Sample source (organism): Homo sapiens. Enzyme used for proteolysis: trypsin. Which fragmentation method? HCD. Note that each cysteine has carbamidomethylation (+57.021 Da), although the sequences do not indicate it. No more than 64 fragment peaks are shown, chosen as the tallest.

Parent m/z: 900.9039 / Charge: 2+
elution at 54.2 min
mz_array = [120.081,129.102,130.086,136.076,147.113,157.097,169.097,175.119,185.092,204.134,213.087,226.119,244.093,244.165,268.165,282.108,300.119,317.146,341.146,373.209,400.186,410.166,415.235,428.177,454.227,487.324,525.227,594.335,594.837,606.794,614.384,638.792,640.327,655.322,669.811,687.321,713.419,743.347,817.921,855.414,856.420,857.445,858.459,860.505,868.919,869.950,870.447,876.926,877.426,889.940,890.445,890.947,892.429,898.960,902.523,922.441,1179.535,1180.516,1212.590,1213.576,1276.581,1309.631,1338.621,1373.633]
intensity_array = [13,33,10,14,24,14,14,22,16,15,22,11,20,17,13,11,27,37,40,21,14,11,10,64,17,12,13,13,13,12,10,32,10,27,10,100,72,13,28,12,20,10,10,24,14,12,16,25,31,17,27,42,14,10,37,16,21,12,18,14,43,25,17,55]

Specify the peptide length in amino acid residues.
The peptide has 16 residues.

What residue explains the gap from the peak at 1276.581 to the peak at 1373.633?
Observed 97.052, residue mass 97.053, matched to proline (P).

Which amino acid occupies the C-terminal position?
Lysine, i.e. K.

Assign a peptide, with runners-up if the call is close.
SPDQPPPCPQFM(+15.99)AQGK
Estimated confidence: confident

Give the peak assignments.
147.113 y1+, 204.134 y2+, 922.441 y8+, 1179.535 y10+, 1276.581 y11+, 638.792 y11++, 1373.633 y12+, 687.321 y12++, 185.092 b2+, 300.119 b3+, 428.177 b4+, 525.227 b5+, 129.102 y1-H2O+, 130.086 y1-NH3+, 1212.590 y11-CH4SO+, 606.794 y11-CH4SO++, 1309.631 y12-CH4SO+, 655.322 y12-CH4SO++, 282.108 b3-H2O+, 410.166 b4-H2O+, 157.097 a2+, 341.146 int PDQ, 120.081 imm(F)

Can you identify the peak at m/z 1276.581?
mz=1276.581; ion=y11+; description=the last 11 residues (PPCPQFMAQGK), charge 1+